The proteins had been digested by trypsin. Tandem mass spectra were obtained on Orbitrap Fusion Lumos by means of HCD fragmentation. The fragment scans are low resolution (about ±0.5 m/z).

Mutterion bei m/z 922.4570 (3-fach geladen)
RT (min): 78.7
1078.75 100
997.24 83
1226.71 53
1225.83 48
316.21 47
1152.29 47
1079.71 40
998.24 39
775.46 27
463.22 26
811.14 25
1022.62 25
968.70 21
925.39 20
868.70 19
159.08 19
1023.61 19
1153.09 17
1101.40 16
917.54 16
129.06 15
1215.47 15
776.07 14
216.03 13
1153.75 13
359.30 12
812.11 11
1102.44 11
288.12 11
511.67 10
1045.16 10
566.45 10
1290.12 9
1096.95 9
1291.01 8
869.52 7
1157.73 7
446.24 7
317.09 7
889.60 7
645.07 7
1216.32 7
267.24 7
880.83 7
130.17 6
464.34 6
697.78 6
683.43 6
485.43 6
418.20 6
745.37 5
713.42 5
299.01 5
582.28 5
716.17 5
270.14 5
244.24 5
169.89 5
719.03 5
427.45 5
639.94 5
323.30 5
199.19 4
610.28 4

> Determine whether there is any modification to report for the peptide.
None.

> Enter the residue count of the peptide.
It contains 25 residues.

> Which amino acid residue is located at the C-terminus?
R, arginine.

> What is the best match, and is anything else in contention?
WEFFYGSLDAPSSGAKPPEQVLPSR, very strong

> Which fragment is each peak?
ion	m/z
y21^2	1078.75
y20^2	997.24
y23^2	1225.83
b2	316.21
y22^2	1152.29
y15^2	775.46
b3	463.22
y16^2	811.14
y9	1022.62
y19^2	968.70
y18^2 or y8	925.39
y17^2	868.70
y9 13C	1023.61
b7	917.54
y3	359.30
a2	288.12
y24^2	1290.12
b3 13C	464.34
y13^2	683.43
a5	745.37
a4	582.28
y2-18	244.24
y12^2	639.94
b4	610.28